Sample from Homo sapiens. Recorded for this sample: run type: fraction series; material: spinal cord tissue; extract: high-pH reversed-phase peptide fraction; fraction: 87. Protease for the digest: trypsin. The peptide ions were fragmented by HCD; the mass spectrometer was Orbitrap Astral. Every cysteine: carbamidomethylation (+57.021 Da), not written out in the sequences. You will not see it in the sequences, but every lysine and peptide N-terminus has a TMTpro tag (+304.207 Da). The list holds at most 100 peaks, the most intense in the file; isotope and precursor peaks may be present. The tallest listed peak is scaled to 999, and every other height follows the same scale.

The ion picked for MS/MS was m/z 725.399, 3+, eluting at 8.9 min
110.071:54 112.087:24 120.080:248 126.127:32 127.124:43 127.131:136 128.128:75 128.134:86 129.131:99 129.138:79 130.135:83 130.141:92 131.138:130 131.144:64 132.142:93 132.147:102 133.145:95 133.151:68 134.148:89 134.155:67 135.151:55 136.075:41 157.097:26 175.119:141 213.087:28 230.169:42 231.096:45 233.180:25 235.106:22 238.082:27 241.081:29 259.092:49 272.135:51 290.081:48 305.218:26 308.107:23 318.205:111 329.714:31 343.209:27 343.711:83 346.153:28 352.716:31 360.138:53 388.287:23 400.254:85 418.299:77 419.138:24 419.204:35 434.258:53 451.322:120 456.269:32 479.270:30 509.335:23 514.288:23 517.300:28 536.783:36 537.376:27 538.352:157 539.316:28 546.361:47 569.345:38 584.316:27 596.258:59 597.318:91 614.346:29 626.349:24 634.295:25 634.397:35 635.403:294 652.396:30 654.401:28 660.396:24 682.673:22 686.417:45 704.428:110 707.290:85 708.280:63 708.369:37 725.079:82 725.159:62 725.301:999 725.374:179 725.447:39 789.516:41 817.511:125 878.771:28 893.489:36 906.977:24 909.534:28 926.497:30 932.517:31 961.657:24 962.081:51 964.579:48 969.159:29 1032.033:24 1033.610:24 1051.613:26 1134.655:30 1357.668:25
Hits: {"LQGTLFSTEEEPSK": "99%"}
Modifications: only the fixed ones
Explained intensity: 46%
Backbone bonds with an ion: 10 of 13
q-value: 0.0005
From protein: Carbonic anhydrase 14 (CA14, Q9ULX7)
Organism: Homo sapiens
Observed mass: 2173.175 Da
Order not shown by the fragments: G3-T4, T8-E9
Peak annotations: 451.322 (y1), 538.352 (y2), 635.403 (y3), 318.205 (y3^2), 893.489 (y5), 1357.668 (y9), 418.299 (b1), 546.361 (b2), 704.428 (b4), 817.511 (b5), 964.579 (b6), 1051.613 (b7), 686.417 (b4-H2O), 1033.610 (b7-H2O), 1134.655 (b8-H2O), 789.516 (a5), 360.138 (internal TEE), 120.080 (immonium F), 126.127 (reporter ion), 127.124 (reporter ion), 127.131 (reporter ion), 128.128 (reporter ion), 128.134 (reporter ion), 129.131 (reporter ion), 129.138 (reporter ion), 130.135 (reporter ion), 130.141 (reporter ion), 131.138 (reporter ion), 131.144 (reporter ion), 132.142 (reporter ion), 132.147 (reporter ion), 133.145 (reporter ion), 133.151 (reporter ion), 134.148 (reporter ion), 134.155 (reporter ion), 135.151 (reporter ion)